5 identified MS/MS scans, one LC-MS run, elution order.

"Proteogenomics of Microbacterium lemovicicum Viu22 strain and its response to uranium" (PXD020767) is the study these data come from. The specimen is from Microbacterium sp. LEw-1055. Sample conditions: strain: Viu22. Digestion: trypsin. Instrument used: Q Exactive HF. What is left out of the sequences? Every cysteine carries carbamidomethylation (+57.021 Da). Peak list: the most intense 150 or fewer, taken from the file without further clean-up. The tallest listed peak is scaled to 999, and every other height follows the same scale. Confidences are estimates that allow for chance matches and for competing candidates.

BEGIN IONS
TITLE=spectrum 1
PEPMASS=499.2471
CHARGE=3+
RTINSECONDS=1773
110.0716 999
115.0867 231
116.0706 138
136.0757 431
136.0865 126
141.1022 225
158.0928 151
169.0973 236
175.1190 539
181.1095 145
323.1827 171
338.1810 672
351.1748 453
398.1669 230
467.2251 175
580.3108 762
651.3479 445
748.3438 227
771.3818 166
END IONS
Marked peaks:
- immonium H, 110.0716
- a2+, 115.0867
- immonium Y, 136.0757
- int. PA-CO, 141.1022
- y1-NH3+, 158.0928
- int. PA, 169.0973
- y1+, 175.1190
- a4+, 323.1827
- y2+, 338.1810
- b4+, 351.1748
- int. PGGAD, 398.1669
- y3+, 467.2251
- y4+, 580.3108
- y5+, 651.3479
- b9+, 748.3438
Best match: AAAHPGGADPALEYR
Chance of being right: 99%
Next best: none found
Mods: none; Order not fixed by the main ion series: A1-H4, P5-D9

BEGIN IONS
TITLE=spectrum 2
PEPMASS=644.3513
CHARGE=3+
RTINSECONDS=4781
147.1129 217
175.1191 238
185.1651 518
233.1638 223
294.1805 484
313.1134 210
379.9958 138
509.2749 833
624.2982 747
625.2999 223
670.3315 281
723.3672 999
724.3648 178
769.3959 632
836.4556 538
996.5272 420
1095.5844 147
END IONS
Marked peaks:
- y1+, 147.1129
- a2+, 233.1638
- y2+, 294.1805
- y5+, 509.2749
- y6+, 624.2982
- y6+ M+1, 625.2999
- b7+, 670.3315
- y7+, 723.3672
- y7+ M+1, 724.3648
- b8+, 769.3959
- y8+, 836.4556
- b11+, 996.5272
- b12+, 1095.5844
Best match: FLGGHGTVIGGVIVDGGTFK
Chance of being right: 90%
Next best: none found
Mods: none; Order not fixed by the main ion series: F1-T7, I9-G11, G16-T18

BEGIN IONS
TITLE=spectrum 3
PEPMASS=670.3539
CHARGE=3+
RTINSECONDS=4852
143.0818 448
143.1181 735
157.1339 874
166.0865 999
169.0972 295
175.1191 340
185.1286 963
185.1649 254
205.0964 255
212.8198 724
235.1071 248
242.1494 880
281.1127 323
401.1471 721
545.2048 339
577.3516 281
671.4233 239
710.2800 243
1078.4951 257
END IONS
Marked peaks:
- a2+, 157.1339
- y1+, 175.1191
- b2+, 185.1286
- b3+, 242.1494
- y5+, 577.3516
Best match: LAGIYGISREEQDAFALR
Chance of being right: 90%
Next best: none found
Mods: none; Order not fixed by the main ion series: L1-A2, I4-D13, A14-L17

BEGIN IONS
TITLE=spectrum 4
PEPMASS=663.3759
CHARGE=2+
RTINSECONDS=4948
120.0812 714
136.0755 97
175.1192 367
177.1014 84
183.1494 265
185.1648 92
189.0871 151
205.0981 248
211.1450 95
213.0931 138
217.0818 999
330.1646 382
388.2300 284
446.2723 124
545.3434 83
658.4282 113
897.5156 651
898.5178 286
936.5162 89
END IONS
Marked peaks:
- y1+, 175.1192
- int. PL-CO, 183.1494
- a2+, 189.0871
- int. PL, 211.1450
- b2+, 217.0818
- b3+, 330.1646
- y4+, 388.2300
- y9+, 897.5156
- y9+ M+1, 898.5178
Best match: SEIVPLLADAAAR
Chance of being right: 90%
Next best: none found
Mods: none; Order not fixed by the main ion series: S1-E2, P5-D9
Another precursor seems to contribute: FGADDYLVLSAR (2+), giving b2+ 205.0981, y4+ 446.2723, y5+ 545.3434, y6+ 658.4282, y8+ 936.5162

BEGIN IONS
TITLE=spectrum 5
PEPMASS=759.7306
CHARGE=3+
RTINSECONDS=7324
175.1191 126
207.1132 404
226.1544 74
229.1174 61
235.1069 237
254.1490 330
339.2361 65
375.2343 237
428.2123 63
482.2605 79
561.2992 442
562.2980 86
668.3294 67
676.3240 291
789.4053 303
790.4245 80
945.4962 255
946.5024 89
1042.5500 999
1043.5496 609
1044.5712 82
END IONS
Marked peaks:
- y1+, 175.1191
- a2+, 207.1132
- int. LD, 229.1174
- b2+, 235.1069
- int. VPG, 254.1490
- y3+, 375.2343
- int. PGVLD, 482.2605
- y5+, 561.2992
- y5+ M+1, 562.2980
- y6+, 676.3240
- y7+, 789.4053
- y9+, 945.4962
- y9+ M+1, 946.5024
- y10+, 1042.5500
- y10+ M+1, 1043.5496
Best match: AYLDAGADLVFVPGVLDADVTR
Chance of being right: 90%
Next best: none found
Mods: none; Order not fixed by the main ion series: A1-Y2, L3-V12, G14-V15, A18-D19, V20-T21